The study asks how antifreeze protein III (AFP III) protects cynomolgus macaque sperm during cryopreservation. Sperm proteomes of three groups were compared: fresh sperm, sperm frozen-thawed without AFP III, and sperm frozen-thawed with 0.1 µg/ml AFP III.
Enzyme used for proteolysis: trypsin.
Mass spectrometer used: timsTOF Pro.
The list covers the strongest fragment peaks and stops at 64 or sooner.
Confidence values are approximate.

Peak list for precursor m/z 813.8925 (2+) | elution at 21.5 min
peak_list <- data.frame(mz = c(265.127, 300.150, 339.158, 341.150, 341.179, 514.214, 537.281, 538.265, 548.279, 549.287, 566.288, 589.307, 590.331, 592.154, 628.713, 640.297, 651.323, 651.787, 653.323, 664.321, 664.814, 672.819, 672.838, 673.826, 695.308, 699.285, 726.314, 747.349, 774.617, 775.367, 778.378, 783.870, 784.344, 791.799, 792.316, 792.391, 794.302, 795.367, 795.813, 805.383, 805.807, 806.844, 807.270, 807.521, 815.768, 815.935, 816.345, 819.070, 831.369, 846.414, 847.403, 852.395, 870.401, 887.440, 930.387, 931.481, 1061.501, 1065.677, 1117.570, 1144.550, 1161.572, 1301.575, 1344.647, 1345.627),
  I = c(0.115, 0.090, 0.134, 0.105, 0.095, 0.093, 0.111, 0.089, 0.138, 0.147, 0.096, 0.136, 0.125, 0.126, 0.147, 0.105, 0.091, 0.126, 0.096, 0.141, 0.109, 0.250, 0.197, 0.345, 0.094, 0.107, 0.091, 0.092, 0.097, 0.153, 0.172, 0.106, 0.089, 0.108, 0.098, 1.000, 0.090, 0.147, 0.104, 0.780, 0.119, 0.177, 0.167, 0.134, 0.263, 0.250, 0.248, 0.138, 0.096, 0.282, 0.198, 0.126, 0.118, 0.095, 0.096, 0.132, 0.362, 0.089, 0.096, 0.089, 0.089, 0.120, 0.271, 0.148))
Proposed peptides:
1) APNPSVSQAWK(+43.01)QDR (prob. 0.40)
2) something unlisted (prob. 0.60)
Peaks accounted for: 805.383 prec-NH3^2+; 1061.501 y8; 846.414 y6; 1344.647 y11; 672.838 y11^2+; 778.378 y13^2+; 775.367 y5; 664.321 y11-NH3^2+; 548.279 b6-H2O; 589.307 y4; 265.127 b3-H2O; 566.288 b6; 653.323 b7